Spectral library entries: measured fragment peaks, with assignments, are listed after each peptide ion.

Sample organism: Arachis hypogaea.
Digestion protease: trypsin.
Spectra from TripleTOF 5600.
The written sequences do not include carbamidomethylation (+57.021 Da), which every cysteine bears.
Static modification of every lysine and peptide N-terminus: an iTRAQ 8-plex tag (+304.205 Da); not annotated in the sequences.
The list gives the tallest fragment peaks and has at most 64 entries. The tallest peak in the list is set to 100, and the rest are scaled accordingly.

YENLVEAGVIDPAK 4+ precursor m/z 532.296
136.076	27	imm(Y)
141.097	33	?
145.100	17	?
153.109	29	?
163.111	24	?
169.130	14	?
185.092	17	?
201.184	34	?
203.186	20	?
213.087	21	?
215.125	14	?
219.186	15	?
219.197	31	?
229.124	19	?
255.080	15	?
304.231	9	?
305.201	13	?
305.215	23	intact tag
310.209	19	y3++
323.212	15	?
339.165	11	?
349.231	36	?
362.235	13	?
404.275	32	?
412.722	11	?
420.234	43	?
421.256	19	?
428.257	9	?
440.277	12	a1
451.313	92	y1
451.339	11	?
461.311	12	?
468.270	32	b1
475.311	10	?
477.278	12	?
517.269	12	?
518.282	16	?
522.341	17	?
522.359	25	y2
548.352	18	?
550.321	14	?
564.405	13	?
597.299	23	b2
597.338	16	?
608.877	13	?
616.371	21	?
619.395	25	?
619.411	12	y3
619.433	12	?
620.418	14	?
645.428	12	?
661.333	28	?
679.332	11	?
683.338	13	a3
711.357	100	b3
734.436	14	y4
796.460	12	?
824.433	27	b4
824.464	17	?
825.418	12	?
879.531	10	?
923.497	17	b5
1180.611	14	b8
1339.759	25	?
ID confidence: 0.99

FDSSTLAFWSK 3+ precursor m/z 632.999
110.070	17	?
130.064	17	?
132.079	21	?
136.076	13	?
139.088	11	?
143.102	27	?
145.098	12	?
145.105	16	?
147.111	18	?
159.092	100	imm(W)
161.109	12	?
175.086	11	?
201.182	72	?
203.184	28	?
205.190	18	?
219.193	40	?
221.195	17	?
255.087	10	?
256.149	10	?
284.140	18	?
305.208	29	intact tag
306.159	15	?
418.297	13	?
451.311	83	y1
452.264	15	?
452.282	27	b1
468.263	19	?
468.279	23	?
469.254	12	?
503.343	10	?
538.338	64	?
538.359	26	y2
538.374	10	?
567.276	10	?
567.310	71	b2
581.348	20	?
605.369	10	?
652.402	12	?
654.338	18	b3
723.354	10	y10++
724.409	22	?
724.439	43	y3
741.362	10	b4
741.384	10	?
780.389	10	?
790.430	9	?
806.384	10	?
806.401	15	?
814.413	13	a5
824.386	54	?
824.408	28	b5-H2O
824.434	31	?
842.405	46	b5
842.438	24	?
871.508	13	y4
895.490	10	?
927.511	12	a6
937.493	20	b6-H2O
955.466	10	?
955.485	13	?
955.513	23	b6
1026.518	20	?
1026.539	23	b7
1173.608	14	b8
ID confidence: 0.99